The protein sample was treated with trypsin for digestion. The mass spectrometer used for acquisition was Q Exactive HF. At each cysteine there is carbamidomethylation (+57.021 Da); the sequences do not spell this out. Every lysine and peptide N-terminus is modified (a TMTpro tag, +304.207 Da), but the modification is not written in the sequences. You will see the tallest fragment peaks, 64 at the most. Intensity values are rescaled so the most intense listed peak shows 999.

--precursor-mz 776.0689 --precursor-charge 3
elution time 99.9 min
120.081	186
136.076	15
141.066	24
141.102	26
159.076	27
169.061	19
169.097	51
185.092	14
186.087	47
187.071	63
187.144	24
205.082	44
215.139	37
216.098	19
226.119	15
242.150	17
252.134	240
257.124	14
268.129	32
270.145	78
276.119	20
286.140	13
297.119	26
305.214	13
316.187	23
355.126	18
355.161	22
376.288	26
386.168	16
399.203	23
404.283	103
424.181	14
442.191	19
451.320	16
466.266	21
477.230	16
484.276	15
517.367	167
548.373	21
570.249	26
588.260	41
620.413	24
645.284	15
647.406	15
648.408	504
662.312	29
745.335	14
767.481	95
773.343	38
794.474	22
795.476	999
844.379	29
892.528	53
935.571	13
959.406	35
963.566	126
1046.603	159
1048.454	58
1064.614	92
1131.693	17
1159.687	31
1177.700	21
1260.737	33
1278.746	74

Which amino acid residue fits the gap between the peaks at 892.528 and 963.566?
The residue mass of alanine (A) is 71.037, which matches the gap of 71.038.

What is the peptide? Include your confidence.
VLMFPATLTPSTSSQGQADA
Match probability: 0.99

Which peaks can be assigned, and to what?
[(120.08, "imm F"), (141.10, "internal PA-CO"), (169.10, "internal PA"), (185.09, "internal PS"), (186.09, "internal QG"), (187.07, "y2-H2O"), (187.14, "internal TL-CO"), (205.08, "y2"), (215.14, "internal TL"), (216.10, "internal SQ"), (252.13, "internal PAT-H2O"), (257.12, "internal GQA"), (268.13, "internal TPS-H2O"), (270.15, "internal PAT"), (276.12, "y3"), (286.14, "internal TPS"), (305.21, "whole tag"), (316.19, "internal TLT"), (376.29, "a1"), (386.17, "y4-H2O"), (404.28, "b1"), (484.28, "internal PATLT"), (517.37, "b2"), (588.26, "internal PSTSSQ"), (620.41, "a3"), (648.41, "b3"), (767.48, "a4"), (795.48, "b4"), (892.53, "b5"), (935.57, "a6"), (963.57, "b6"), (1046.60, "b7-H2O"), (1048.45, "y11"), (1064.61, "b7"), (1159.69, "b8-H2O"), (1177.70, "b8"), (1260.74, "b9-H2O"), (1278.75, "b9")]

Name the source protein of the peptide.
Aftiphilin (Aftph, A0A8I5ZX25), residues 943 to 962.

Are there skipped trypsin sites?
None present.